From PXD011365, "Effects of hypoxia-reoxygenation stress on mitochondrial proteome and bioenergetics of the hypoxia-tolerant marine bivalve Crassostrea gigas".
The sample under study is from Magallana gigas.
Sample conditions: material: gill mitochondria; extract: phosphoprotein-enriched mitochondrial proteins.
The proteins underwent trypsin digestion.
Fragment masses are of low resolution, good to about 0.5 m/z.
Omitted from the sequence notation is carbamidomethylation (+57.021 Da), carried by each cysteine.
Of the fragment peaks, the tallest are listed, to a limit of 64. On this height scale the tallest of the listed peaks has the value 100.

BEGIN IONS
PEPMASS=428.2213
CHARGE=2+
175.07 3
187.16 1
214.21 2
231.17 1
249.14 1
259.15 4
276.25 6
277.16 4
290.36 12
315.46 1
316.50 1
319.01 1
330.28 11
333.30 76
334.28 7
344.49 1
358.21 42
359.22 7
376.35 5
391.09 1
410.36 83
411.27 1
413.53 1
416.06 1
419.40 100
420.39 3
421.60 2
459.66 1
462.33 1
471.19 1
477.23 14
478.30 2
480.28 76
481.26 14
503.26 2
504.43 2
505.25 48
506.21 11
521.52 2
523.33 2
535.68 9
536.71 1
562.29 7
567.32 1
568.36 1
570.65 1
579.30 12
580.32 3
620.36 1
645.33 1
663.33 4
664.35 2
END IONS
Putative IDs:
1) EFVFGTR	0.99
Formula: C40H58N10O11
Theoretical neutral mass: 854.4287 Da
Precursor error: -0.7 ppm
Share of listed intensity explained: 69%
Bond coverage: 5 of 6
Source protein: Uncharacterized protein (A0A8W8HW99)
Position in protein: 71-77
Observed mass: 854.428 Da
Ions assigned:
175.07 → y1
276.25 → y2
333.30 → y3
480.28 → y4
579.30 → y5
290.36 → y5++
376.35 → b3
358.21 → b3-H2O
505.25 → b4-H2O
663.33 → b6-H2O
419.40 → precursor-H2O++
359.22 → b3-H2O M+1
481.26 → y4 M+1
506.21 → b4-H2O M+1